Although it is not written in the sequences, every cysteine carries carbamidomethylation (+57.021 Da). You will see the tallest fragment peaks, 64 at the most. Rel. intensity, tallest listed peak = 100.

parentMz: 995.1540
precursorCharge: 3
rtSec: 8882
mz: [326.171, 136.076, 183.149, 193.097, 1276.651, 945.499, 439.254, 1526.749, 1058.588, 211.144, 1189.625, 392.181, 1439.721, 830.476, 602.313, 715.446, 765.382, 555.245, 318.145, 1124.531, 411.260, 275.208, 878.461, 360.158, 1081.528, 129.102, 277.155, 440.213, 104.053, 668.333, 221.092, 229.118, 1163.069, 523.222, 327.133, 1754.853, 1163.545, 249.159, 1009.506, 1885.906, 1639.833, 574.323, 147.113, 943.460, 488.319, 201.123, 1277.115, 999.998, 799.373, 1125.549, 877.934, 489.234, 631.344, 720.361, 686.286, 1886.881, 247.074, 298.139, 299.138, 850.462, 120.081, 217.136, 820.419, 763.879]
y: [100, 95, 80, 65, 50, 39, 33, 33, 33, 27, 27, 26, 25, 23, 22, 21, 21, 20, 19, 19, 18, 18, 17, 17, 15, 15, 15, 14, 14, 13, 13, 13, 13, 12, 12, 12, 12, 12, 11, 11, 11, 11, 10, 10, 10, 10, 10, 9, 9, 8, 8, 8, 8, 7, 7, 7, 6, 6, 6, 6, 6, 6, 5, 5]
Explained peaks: immonium M 104.053, y1-H2O 129.102, immonium Y 136.076, y1 147.113, int PI-CO 183.149, a2 193.097, int LS 201.123, int PI 211.144, b2 221.092, int ID 229.118, int MD 247.074, int LY-CO 249.159, y2 275.208, int LY 277.155, int YY-CO 299.138, b3 318.145, int PID 326.171, int YY 327.133, int LMD 360.158, int DLY 392.181, int PIDL 439.254, y4 488.319, int YPID 489.234, int YLMD 523.222, int DLYY 555.245, y6 715.446, y12++ 720.361, y13++ 763.879, int PIDLYY 765.382, y14++ 820.419, y7 830.476, y15++ 877.934, y16++ 943.460, y8 945.499, y17++ 999.998, y9 1058.588, y18++ 1081.528, y19++ 1163.069, y10 1189.625, y11 1276.651, y21++ 1277.115, y12 1439.721, y13 1526.749, y14 1639.833, y15 1754.853, y16 1885.906
Call: GYPIDLYYLMDLSYSMLDDLNNVKK
Reliability: 99%
Could also be: n/a
Precursor error: +0.2 ppm
Cleavages seen: 20 of 24
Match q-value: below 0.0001
Protein match: Integrin beta-2 (Itgb2, P11835)
Location: 125-149
Observed mass: 2982.440 Da
Stretches of unproven order: G1-Y2, D5-L6, L20-N21, N22-V23

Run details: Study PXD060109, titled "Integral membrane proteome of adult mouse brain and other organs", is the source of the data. Sample source (organism): Mus musculus. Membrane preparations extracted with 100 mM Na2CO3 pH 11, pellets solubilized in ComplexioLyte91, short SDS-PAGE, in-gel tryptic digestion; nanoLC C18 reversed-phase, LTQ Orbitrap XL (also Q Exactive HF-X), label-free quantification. Sample conditions: genotype: wild type; material: intestine; extract: integral membrane fraction (carbonate-extracted); time: adult. The peptides come from proteins digested with trypsin.